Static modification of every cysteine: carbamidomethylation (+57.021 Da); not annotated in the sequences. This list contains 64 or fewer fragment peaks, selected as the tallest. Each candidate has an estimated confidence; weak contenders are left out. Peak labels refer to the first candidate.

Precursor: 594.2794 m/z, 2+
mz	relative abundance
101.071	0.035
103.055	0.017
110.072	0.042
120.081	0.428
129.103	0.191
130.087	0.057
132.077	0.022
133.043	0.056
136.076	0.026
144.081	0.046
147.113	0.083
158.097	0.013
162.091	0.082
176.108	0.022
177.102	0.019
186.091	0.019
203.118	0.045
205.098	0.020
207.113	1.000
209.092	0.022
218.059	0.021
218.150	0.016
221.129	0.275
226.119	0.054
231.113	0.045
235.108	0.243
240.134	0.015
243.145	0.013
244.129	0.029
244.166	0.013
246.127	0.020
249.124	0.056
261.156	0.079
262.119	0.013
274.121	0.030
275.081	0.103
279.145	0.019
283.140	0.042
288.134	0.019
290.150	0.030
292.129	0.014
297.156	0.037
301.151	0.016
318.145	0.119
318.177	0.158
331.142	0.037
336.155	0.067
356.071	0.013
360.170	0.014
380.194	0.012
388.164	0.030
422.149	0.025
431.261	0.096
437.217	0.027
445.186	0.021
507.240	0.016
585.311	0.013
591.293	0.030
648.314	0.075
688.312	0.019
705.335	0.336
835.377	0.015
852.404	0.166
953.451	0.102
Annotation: 147.113 y1, 261.156 y2, 318.177 y3, 431.261 y4, 591.293 y5, 648.314 y6, 705.335 y7, 852.404 y8, 953.451 y9, 235.108 b2, 336.155 b3, 129.103 y1-H2O, 130.087 y1-NH3, 243.145 y2-H2O, 244.129 y2-NH3, 301.151 y3-NH3, 688.312 y7-NH3, 835.377 y8-NH3, 318.145 b3-H2O, 207.113 a2, 177.102 FG-CO internal, 205.098 FG internal, 218.059 GC internal, 221.129 FT-CO internal, 231.113 FT-H2O internal, 246.127 CL-CO internal, 249.124 FT internal, 262.119 FGG internal, 274.121 CL internal, 275.081 GGC internal, 331.142 GCL internal, 388.164 GGCL internal, 422.149 FGGC internal, 445.186 CLGN internal, 120.081 imm. F, 133.043 imm. C(cam)
Match: SFTFGGCLGNK
ID confidence: almost certain, 99%
PTMs: only the fixed ones; Formula: C52H78N14O16S; Error: +0.1 ppm; Intensity explained: 85%; Bond coverage: 9 of 10; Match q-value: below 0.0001; Protein match: Kunitz-type protease inhibitor 1 (Spint1, Q9R097); Organism: Mus musculus; Measured neutral mass: 1186.544 Da; Order not shown by the fragments: S1-F2

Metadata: Sample from Mus musculus. Sample details: fraction: SAX fraction pH 11. Proteins were subjected to digestion with trypsin. Fragmentation method: HCD.